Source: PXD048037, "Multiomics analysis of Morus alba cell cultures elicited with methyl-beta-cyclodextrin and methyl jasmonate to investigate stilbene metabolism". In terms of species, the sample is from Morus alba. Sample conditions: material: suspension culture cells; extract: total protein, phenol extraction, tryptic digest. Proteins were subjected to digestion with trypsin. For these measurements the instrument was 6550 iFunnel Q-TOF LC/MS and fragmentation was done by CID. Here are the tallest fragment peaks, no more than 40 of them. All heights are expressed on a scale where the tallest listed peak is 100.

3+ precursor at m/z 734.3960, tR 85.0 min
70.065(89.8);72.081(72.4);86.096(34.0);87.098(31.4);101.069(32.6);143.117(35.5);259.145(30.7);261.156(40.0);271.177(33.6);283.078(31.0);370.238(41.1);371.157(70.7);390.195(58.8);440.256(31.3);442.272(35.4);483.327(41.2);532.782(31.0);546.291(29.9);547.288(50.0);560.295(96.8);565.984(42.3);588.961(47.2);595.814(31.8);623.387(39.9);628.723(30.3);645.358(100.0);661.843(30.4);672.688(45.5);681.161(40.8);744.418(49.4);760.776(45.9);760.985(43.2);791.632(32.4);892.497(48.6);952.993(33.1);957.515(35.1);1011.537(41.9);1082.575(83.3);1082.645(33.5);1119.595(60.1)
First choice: K(carb)VVISAPSADAPMFVVGVNEK 35%; alternatively something unlisted 65%
Precursor neutral mass: 2200.166 Da
What each peak is:
m/z 390.20: y3
m/z 546.29: y5
m/z 645.36: y6
m/z 744.42: y7
m/z 1119.60: y10
m/z 560.30: y10++
m/z 595.81: y11++
m/z 271.18: b2
m/z 370.24: b3
m/z 483.33: b4
m/z 1011.54: b10
m/z 1082.58: b11
m/z 623.39: b6-H2O
m/z 440.26: b9-NH3++
m/z 532.78: b11-H2O++
m/z 371.16: int PSAD
m/z 70.07: P immonium
m/z 72.08: V immonium
m/z 86.10: L/I immonium